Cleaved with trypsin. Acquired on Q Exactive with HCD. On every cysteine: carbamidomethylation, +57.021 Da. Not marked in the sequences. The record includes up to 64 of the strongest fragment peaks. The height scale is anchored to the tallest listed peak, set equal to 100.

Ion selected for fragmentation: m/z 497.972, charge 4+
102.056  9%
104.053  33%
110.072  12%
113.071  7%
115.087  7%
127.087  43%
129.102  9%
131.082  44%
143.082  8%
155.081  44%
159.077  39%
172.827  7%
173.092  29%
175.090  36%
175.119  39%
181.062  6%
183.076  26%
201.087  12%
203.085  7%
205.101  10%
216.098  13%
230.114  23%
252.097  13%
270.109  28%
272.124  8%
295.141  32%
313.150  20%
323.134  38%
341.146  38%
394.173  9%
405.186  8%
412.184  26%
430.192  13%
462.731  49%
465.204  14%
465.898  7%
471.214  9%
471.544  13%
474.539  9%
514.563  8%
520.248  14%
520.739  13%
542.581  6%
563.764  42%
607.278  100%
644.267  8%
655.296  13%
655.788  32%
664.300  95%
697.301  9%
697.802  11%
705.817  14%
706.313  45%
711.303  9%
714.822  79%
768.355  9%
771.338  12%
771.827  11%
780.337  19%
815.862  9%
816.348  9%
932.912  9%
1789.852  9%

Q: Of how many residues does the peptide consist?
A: The peptide has 18 residues.

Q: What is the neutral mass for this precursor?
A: Neutral mass = 4 × (m/z − 1.00728) = 1987.859 Da.

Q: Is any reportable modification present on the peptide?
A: None.

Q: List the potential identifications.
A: EASAAMTNSSDRPCQAHR
Confidence: confident, 99%

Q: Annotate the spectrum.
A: y1 at 175.119 | y6 at 768.355 | y7++ at 462.731 | y8++ at 520.248 | y9++ at 563.764 | y10++ at 607.278 | y10+++ at 405.186 | y11++ at 664.300 | y12++ at 714.822 | y13++ at 780.337 | y14++ at 815.862 | b2 at 201.087 | b5 at 430.192 | y11-H2O++ at 655.296 | y11-NH3++ at 655.788 | y12-H2O++ at 705.817 | y12-NH3++ at 706.313 | y13-H2O++ at 771.338 | y13-NH3++ at 771.827 | b2-H2O at 183.076 | b3-H2O at 270.109 | b4-H2O at 341.146 | b5-H2O at 412.184 | b7-H2O at 644.267 | a1 at 102.056 | a2 at 173.092 | internal-AA-CO at 115.087 | internal-AS-CO at 131.082 | internal-AA at 143.082 | internal-AS at 159.077 | internal-AM-CO at 175.090 | internal-AM at 203.085 | internal-TN at 216.098 | internal-ASA at 230.114 | immonium M at 104.053 | immonium H at 110.072